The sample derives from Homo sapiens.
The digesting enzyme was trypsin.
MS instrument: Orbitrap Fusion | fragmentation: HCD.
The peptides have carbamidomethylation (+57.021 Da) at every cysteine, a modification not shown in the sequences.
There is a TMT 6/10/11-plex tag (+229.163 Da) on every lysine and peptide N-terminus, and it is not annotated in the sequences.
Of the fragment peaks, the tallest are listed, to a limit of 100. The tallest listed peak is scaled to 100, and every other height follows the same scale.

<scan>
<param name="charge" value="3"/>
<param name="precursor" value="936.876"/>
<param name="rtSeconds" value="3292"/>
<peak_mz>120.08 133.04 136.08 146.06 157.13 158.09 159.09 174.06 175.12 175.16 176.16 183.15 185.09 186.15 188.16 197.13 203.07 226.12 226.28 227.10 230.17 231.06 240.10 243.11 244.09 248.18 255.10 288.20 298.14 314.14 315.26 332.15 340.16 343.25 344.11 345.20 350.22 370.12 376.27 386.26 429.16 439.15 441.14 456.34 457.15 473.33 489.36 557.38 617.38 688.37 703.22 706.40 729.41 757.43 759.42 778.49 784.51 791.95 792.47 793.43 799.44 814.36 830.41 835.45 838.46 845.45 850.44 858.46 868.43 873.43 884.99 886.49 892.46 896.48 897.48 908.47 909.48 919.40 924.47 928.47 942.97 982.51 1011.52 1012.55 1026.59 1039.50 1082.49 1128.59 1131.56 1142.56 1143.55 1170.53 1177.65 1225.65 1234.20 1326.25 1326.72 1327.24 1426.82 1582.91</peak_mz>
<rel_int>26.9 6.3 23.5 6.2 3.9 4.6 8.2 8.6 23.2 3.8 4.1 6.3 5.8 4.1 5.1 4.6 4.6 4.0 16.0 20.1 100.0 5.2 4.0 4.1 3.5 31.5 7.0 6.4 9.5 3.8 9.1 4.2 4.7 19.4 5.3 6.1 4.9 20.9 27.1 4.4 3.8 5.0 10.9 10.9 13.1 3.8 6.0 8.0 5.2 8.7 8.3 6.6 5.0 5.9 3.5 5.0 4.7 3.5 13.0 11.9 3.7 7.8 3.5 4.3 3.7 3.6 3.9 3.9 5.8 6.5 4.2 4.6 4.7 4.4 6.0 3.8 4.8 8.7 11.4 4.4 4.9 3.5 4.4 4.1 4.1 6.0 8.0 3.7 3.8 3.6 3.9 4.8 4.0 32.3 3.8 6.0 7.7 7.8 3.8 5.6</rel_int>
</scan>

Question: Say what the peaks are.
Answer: y1-NH3 158.09; immonium W 159.09; y1 175.12; intact tag 230.17; a1 315.26; b1 343.25; b2 456.34; b3 557.38; y6 757.43; b5 784.51; y11++ 791.95; b9++ 792.47; y12++ 884.99; y7 886.49; b13++ 1026.59; y9 1128.59; y10 1225.65; y11 1582.91

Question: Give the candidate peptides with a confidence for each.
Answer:
1) LITINQQWKPIEELQNVQR (confident)

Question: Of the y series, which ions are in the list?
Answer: y1, y6, y7, y9, y10, y11 and y12.

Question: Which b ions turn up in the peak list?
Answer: b1, b2, b3, b5, b9 and b13.

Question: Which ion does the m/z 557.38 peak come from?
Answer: Peak at m/z 557.38, assigned b3: the first 3 residues (LIT), charge 1+.